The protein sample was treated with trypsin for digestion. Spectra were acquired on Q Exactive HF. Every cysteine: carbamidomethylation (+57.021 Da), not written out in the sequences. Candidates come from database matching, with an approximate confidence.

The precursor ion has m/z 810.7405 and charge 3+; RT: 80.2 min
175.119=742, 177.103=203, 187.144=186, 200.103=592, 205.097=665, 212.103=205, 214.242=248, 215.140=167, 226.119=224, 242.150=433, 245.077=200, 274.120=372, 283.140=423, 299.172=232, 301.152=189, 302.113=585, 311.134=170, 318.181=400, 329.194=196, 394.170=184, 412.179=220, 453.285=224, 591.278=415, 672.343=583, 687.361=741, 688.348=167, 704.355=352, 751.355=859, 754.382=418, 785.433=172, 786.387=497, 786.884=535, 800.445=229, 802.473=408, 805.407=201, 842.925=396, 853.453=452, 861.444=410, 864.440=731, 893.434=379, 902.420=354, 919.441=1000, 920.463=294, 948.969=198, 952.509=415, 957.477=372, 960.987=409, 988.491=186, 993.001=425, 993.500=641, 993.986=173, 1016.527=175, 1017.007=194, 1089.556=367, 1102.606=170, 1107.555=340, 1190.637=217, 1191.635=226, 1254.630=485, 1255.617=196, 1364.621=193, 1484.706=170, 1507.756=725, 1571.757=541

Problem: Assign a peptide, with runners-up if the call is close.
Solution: {"FGIQAQTISTEFDKIFQM[+15.9949]GPR": 0.99}

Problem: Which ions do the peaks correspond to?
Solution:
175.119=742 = y1, 177.103=203 = a2, 187.144=186 = unassigned, 200.103=592 = unassigned, 205.097=665 = b2, 212.103=205 = unassigned, 214.242=248 = unassigned, 215.140=167 = unassigned, 226.119=224 = unassigned, 242.150=433 = unassigned, 245.077=200 = unassigned, 274.120=372 = unassigned, 283.140=423 = int. AQT-H2O, 299.172=232 = int. GIQ, 301.152=189 = int. AQT, 302.113=585 = unassigned, 311.134=170 = unassigned, 318.181=400 = b3, 329.194=196 = y3, 394.170=184 = unassigned, 412.179=220 = unassigned, 453.285=224 = unassigned, 591.278=415 = unassigned, 672.343=583 = unassigned, 687.361=741 = y6-CH4SO, 688.348=167 = unassigned, 704.355=352 = unassigned, 751.355=859 = y6, 754.382=418 = y13-CH4SO^2, 785.433=172 = unassigned, 786.387=497 = y13^2, 786.884=535 = y13^2 isotope, 800.445=229 = y7-CH4SO, 802.473=408 = unassigned, 805.407=201 = unassigned, 842.925=396 = y14^2, 853.453=452 = unassigned, 861.444=410 = unassigned, 864.440=731 = y7, 893.434=379 = unassigned, 902.420=354 = unassigned, 919.441=1000 = unassigned, 920.463=294 = unassigned, 948.969=198 = y16-NH3^2, 952.509=415 = unassigned, 957.477=372 = y16^2, 960.987=409 = unassigned, 988.491=186 = unassigned, 993.001=425 = y17^2, 993.500=641 = y17^2 isotope, 993.986=173 = unassigned, 1016.527=175 = unassigned, 1017.007=194 = unassigned, 1089.556=367 = y9-H2O, 1102.606=170 = unassigned, 1107.555=340 = y9, 1190.637=217 = y10-CH4SO, 1191.635=226 = y10-CH4SO isotope, 1254.630=485 = y10, 1255.617=196 = unassigned, 1364.621=193 = unassigned, 1484.706=170 = y12, 1507.756=725 = y13-CH4SO, 1571.757=541 = y13

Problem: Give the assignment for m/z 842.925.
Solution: m/z 842.925 represents y14^2, namely the last 14 residues (ISTEFDKIFQMGPR), charge 2+.

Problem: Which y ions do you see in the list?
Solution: y1, y3, y6, y7, y9, y10, y12, y13, y14, y16 and y17.

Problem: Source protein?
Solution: Proteasome subunit beta (DPMN_057576, A0A9D4HEI1), residues 28 to 48.